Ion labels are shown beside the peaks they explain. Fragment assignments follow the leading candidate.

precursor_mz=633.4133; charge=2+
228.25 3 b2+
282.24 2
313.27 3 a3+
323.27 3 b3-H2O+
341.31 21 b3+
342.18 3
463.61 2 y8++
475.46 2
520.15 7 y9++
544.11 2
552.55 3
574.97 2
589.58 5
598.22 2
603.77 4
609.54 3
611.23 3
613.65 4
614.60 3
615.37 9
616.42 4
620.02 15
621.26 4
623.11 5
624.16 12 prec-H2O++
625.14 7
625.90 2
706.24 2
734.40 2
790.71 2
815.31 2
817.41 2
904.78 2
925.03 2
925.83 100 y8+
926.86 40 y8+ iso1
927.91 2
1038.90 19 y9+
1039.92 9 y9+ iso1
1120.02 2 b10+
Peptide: NLLPTILQLLK, 85%
Modifications: none
Calculated mass: 1264.8119 Da
Precursor mass error: +0.1 ppm
Backbone bonds with an ion: 3 of 10
Precursor neutral mass: 1264.812 Da
Residues whose order the peaks leave open: N1-L2, P4-L10

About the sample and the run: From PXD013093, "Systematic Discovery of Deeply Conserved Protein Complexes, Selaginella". Sample origin: Selaginella moellendorffii. Recorded for this sample: run type: fraction series; material: green tissue; extract: native protein extract, size exclusion chromatography; fraction: SEC fraction 04. The proteins were cleaved with trypsin. Instrument of acquisition: Orbitrap Fusion Lumos. The fragment scans are low resolution (about ±0.5 m/z).